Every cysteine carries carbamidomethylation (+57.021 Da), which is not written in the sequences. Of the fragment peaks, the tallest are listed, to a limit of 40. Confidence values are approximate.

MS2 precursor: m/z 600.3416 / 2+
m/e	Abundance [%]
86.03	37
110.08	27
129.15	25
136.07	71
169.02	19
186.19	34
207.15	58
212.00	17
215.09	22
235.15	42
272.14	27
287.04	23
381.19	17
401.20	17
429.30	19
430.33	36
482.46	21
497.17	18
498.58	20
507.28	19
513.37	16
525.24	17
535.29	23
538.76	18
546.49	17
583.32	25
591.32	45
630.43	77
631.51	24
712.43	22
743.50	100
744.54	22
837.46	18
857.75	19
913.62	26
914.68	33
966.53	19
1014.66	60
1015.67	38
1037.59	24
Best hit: GQTGLLSLSAPR
Confidence: very strong, 99%
Theoretical neutral mass: 1198.6670 Da
Mass error: +1.4 ppm
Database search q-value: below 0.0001
Source protein: Uncharacterized protein (TGME49_227910, A0A125YW21)
Position in protein: 14-25
Taxon: Toxoplasma gondii
Measured neutral mass: 1198.669 Da
Residues the ladder does not order: G1-Q2, G4-L5, S7-L8, S9-A10, P11-R12
Annotation: 743.50 -> y7, 630.43 -> y6, 1014.66 -> y10, 591.32 -> precursor-H2O 2+, 1015.67 -> y10 isotope, 86.03 -> imm L/I, 430.33 -> y4, 186.19 -> b2, 272.14 -> y2, 913.62 -> y9, 631.51 -> y6 isotope, 744.54 -> y7 isotope, 429.30 -> a5, 169.02 -> b2-NH3

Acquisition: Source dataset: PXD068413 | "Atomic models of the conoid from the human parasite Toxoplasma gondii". Derived from Toxoplasma gondii. The protease used was trypsin. The instrument used was Orbitrap Eclipse. Fragment masses are of low resolution, good to about 0.5 m/z.